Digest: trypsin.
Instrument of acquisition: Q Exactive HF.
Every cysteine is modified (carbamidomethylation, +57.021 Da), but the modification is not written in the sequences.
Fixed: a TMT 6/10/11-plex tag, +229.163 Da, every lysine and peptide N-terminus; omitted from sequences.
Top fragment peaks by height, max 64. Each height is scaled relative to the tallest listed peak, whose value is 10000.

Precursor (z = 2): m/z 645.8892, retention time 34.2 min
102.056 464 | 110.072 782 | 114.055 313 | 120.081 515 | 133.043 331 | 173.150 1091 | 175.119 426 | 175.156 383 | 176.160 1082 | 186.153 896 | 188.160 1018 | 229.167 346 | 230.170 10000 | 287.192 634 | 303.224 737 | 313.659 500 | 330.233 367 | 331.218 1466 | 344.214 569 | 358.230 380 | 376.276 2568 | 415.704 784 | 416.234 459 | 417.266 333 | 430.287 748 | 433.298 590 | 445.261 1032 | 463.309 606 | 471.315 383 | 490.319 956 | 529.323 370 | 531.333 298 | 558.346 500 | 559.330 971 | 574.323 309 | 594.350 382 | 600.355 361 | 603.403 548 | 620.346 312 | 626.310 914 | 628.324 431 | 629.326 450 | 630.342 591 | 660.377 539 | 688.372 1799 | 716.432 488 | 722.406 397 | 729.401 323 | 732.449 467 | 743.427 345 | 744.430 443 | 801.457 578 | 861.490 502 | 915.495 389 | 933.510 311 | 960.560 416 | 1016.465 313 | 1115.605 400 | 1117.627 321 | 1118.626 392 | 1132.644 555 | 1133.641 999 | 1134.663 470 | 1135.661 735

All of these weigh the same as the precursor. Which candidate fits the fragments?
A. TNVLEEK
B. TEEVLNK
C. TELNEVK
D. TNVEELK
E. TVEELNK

Which one? E, TVEELNK.

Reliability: firm, 99%
Matched peaks:
- y1, 376.276
- y2, 490.319
- y3, 603.403
- y4, 732.449
- y5, 861.490
- y6, 960.560
- b1, 331.218
- b2, 430.287
- b3, 559.330
- b4, 688.372
- b5, 801.457
- b6, 915.495
- a1, 303.224
- a3, 531.333
- a4, 660.377
- immonium E, 102.056
- tag ion, 230.170
Apparently also in the isolation window: HSGDFGADAQGAMSK (3+, m/z 646.33): y2 463.309, y3 594.350, b4 626.310, y5 722.406, b8 1016.465